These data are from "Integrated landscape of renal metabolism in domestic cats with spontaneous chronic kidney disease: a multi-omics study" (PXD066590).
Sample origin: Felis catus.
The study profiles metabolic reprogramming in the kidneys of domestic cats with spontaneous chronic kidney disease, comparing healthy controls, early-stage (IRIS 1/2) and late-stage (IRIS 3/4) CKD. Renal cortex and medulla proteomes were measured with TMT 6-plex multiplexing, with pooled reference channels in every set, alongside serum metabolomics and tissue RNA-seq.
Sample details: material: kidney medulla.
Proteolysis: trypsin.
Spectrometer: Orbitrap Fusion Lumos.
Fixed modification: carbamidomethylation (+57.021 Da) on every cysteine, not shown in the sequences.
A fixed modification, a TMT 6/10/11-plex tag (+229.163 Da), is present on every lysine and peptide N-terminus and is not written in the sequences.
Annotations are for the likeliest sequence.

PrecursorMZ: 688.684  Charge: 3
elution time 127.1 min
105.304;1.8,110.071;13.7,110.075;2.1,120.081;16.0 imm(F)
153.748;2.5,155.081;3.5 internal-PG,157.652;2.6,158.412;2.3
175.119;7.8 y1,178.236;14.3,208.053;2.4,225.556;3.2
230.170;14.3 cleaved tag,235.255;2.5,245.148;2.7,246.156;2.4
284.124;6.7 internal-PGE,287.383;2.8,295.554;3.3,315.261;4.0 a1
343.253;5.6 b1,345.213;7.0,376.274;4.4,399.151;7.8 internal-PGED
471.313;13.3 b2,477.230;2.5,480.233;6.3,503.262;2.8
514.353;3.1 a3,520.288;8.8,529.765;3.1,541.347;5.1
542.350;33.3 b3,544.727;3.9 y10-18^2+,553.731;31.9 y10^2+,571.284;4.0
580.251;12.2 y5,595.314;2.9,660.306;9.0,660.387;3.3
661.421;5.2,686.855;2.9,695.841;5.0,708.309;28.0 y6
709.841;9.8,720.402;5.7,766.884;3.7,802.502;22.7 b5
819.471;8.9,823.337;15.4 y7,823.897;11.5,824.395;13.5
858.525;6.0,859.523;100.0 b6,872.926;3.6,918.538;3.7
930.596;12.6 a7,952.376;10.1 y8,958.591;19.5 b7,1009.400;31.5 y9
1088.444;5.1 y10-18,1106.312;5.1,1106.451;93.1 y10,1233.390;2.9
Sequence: LQAFLGVPGEDQGCTSR
Assignment confidence: 99%
Lower-ranked matches: -
Mods: only the fixed ones; Molecular formula: C85[13C]4H143N24[15N]O29S; Matched intensity: 71%; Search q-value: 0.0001; Source protein: Angiotensinogen (AGT, A0ABI7XUA2); Precursor neutral mass: 2063.030 Da